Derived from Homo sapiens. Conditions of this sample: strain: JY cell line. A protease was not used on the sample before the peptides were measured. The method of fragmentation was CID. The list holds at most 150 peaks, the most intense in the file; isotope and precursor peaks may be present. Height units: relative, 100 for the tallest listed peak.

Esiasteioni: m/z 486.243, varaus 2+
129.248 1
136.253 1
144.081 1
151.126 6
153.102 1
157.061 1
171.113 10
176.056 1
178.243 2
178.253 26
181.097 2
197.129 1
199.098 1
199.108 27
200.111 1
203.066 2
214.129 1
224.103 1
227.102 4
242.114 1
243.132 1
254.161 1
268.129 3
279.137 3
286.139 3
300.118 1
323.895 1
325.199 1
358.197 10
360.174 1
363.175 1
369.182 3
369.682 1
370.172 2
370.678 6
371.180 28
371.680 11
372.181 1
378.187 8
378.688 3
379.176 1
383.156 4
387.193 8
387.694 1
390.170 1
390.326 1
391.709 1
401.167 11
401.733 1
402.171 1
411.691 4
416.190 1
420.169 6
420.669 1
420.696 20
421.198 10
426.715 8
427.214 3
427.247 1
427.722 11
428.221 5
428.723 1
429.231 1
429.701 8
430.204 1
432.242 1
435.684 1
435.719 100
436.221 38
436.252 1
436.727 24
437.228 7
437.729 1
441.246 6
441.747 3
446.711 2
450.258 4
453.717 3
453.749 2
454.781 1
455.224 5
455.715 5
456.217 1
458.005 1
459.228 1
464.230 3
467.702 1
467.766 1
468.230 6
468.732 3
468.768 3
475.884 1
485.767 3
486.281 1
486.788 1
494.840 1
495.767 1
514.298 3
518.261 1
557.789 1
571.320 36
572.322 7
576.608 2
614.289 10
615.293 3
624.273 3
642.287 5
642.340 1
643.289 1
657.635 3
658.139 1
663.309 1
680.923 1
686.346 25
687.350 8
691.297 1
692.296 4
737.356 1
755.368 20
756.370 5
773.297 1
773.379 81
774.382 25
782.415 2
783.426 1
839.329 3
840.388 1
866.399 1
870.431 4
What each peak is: y(8)²⁺ = 435.72, y(7) = 773.38, y(8)²⁺ isotope = 436.22, y(5) = 571.32, b(2) = 199.11, y(7) isotope = 774.38, y(6) = 686.35, y(7)-H2O = 755.37, b(8)²⁺ = 420.70, b(4) = 401.17, b(6) = 614.29, y(3) = 358.20, b(8)²⁺ isotope = 421.20, a(2) = 171.11, y(7)²⁺ = 387.19, y(7)-H2O²⁺ = 378.19, y(6) isotope = 687.35, y(8)-H2O²⁺ = 426.72, y(5) isotope = 572.32, y(7)-H2O isotope = 756.37, y(8) = 870.43, b(4)-H2O = 383.16, PE internal = 227.10, b(8)-H2O²⁺ = 411.69, y(4) = 514.30, b(3)-H2O = 268.13, y(7)-H2O²⁺ isotope = 378.69, b(3) = 286.14, b(6) isotope = 615.29, y(8)-H2O²⁺ isotope = 427.21, b(2)-H2O = 181.10, SD internal = 203.07, b(2) isotope = 200.11, RP internal = 254.16, b(8) = 840.39, PSD internal = 300.12, SDGR internal = 416.19, b(4) isotope = 402.17, GR internal = 214.13, y(7)²⁺ isotope = 387.69, y(2)-H2O = 243.13
Best hit: TPSDGRPEL [0.99]
Modifications: none | Formula: C40H66N12O16 | Calculated mass: 970.4720 Da | Cleavages seen: 7 of 8 | Protein: Cdc42-interacting protein 4 (TRIP10, Q15642) | Residues: 302-310 | Order taken from the database: P7-E8